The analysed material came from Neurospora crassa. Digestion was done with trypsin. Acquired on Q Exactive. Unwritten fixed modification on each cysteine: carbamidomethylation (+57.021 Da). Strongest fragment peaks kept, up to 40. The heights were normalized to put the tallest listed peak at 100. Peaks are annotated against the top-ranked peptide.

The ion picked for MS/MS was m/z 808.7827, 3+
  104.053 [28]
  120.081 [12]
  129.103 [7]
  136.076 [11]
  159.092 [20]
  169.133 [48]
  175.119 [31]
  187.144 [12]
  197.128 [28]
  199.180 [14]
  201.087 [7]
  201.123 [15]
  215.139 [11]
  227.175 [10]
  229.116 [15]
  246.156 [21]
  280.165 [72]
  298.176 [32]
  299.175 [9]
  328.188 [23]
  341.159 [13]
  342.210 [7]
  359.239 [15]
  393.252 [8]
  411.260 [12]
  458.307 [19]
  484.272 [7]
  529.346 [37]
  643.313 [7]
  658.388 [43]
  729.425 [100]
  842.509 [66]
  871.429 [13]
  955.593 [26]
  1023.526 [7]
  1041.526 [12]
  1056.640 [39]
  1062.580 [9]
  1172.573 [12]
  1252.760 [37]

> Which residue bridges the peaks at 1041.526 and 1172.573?
The peaks are 131.047 apart, matching methionine (M) with residue mass 131.040.

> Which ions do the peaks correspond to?
y1 at 175.119; y2 at 246.156; y3 at 359.239; y4 at 458.307; y5 at 529.346; y6 at 658.388; y7 at 729.425; y8 at 842.509; y9 at 955.593; y10 at 1056.640; y12 at 1252.760; b6 at 643.313; b8 at 871.429; b10 at 1041.526; b11 at 1172.573; y3-NH3 at 342.210; b3-H2O at 341.159; b10-H2O at 1023.526; int. PV-CO at 169.133; int. TL-CO at 187.144; int. PV at 197.128; int. LI-CO at 199.180; int. AE at 201.087; int. VT at 201.123; int. TL at 215.139; int. LI at 227.175; int. LD at 229.116; int. PVT-H2O at 280.165; int. PVT at 298.176; int. PVTL at 411.260; M immonium at 104.053; W immonium at 159.092

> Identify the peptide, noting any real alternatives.
WTAVNALDLGMPVTLIAEAVLAR
Posterior probability: 0.99

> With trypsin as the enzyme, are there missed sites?
No missed cleavages.